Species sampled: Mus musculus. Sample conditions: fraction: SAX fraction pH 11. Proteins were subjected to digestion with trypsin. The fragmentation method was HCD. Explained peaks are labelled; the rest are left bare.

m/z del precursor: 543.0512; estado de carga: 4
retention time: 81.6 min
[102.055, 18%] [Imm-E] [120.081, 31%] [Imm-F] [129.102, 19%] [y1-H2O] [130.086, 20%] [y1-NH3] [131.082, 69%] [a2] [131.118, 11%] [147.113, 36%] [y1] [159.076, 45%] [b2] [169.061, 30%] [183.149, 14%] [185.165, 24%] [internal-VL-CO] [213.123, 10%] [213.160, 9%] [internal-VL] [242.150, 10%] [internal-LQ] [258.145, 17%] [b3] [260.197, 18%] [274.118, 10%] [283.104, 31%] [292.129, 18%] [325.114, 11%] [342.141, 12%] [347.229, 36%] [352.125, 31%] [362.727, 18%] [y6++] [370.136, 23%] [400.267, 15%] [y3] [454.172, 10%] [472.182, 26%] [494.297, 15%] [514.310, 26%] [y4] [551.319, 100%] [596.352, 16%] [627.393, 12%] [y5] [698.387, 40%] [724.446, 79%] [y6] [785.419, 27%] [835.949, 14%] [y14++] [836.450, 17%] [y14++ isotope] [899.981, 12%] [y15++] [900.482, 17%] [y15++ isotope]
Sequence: SAVLQEARVFNETPINPRK
Est. probability: 0.99
Chemical formula: C95H157N29O29; Matched intensity: 51%; Bond coverage: 9 of 18; Species: Mus musculus